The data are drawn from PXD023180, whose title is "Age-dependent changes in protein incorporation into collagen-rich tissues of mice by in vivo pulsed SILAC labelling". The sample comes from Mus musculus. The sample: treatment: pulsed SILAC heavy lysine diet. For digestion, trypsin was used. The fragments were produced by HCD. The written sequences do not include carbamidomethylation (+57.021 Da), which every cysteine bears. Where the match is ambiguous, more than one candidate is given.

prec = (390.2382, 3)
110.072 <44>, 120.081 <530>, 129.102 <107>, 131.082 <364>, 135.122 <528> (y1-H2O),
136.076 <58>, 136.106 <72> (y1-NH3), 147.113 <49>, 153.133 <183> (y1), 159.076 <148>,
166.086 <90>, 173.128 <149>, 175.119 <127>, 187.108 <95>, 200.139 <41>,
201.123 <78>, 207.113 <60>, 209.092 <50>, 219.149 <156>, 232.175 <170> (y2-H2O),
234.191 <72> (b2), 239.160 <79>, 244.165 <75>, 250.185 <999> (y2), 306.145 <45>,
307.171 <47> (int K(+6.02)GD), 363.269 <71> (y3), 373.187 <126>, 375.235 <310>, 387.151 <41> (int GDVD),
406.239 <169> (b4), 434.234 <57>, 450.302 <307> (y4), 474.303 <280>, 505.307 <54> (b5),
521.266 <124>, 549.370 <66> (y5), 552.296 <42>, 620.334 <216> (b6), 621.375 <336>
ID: VK(+6.02)GDVDVSLPK(+6.02)
Confidence: 0.99
Mods: a heavy SILAC label on K2 and a heavy SILAC label on K11
Molecular formula: C39[13C]12H89N13O17
Theoretical neutral mass: 1167.6902 Da
Error: +2.2 ppm
Explained intensity: 45%
Cleavages seen: 8 of 10
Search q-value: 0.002
Protein: AHNAK nucleoprotein (Ahnak, E9Q616)
Species: Mus musculus
Neutral mass: 1167.693 Da